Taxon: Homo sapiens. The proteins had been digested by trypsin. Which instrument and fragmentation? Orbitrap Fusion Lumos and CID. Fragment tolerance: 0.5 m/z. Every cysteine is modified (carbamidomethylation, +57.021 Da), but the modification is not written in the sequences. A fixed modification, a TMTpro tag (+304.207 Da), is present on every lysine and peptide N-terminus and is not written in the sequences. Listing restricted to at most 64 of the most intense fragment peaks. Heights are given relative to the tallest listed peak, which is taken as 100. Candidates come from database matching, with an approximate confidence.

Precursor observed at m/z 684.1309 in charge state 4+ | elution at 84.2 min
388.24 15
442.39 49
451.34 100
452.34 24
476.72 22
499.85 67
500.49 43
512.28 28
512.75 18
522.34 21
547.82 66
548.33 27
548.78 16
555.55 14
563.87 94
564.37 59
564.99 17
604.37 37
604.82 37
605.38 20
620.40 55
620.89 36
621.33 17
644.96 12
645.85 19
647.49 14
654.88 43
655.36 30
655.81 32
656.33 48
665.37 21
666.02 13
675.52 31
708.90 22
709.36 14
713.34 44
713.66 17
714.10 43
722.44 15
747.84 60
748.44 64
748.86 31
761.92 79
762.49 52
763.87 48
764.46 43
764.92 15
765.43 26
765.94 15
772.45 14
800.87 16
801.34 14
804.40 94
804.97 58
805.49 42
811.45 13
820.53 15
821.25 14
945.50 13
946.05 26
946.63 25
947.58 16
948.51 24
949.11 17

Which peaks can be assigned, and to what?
[(451.34, "y(1)+ +K"), (713.66, "y(7)++"), (763.87, "y(8)++ +T"), (820.53, "y(9)++ +L"), (604.37, "b(8)++"), (654.88, "b(9)++ +T"), (747.84, "b(11)++ +DA"), (804.40, "b(12)++ +I"), (452.34, "y(1)+ 13C")]

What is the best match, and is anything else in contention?
QQEMMAALTDAIQDKK (99%)

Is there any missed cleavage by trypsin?
1, namely after K15.

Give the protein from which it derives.
Stalled ribosome sensor GCN1 (GCN1, Q92616), residues 1415 to 1430.

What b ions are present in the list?
b8, b9, b11 and b12.

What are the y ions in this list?
y1, y7, y8 and y9.